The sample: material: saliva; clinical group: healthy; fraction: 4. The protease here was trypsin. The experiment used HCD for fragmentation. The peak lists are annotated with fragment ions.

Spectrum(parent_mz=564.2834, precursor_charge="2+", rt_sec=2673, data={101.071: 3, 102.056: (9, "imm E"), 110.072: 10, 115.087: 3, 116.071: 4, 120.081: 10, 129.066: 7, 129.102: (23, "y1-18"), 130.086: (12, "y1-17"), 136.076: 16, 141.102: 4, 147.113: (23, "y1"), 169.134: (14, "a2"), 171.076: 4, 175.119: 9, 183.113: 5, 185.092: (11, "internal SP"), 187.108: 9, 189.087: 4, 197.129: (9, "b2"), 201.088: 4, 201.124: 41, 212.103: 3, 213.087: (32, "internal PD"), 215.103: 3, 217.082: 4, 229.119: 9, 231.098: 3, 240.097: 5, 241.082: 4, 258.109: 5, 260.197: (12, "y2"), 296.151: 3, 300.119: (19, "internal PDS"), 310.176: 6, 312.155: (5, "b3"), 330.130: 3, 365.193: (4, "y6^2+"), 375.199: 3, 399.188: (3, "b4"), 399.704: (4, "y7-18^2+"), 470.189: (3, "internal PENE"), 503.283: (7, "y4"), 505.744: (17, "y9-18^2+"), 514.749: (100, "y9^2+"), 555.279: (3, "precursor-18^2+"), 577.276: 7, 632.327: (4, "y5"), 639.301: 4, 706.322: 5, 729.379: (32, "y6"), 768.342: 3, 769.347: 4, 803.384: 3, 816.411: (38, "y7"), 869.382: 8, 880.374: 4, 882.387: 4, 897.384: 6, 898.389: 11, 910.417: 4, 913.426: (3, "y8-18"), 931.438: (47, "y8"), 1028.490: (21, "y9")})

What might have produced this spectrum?
VPDSPENELK
Confidence in the match: confident

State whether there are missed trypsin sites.
No site was missed.

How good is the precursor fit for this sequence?
m/z (calc) = 564.2826; error = +1.4 ppm.

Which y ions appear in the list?
y1, y2, y4, y5, y6, y7, y8 and y9.

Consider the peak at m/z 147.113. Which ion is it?
Ion: y1. m/z: 147.113. Corresponds to the last residue (K), charge 1+.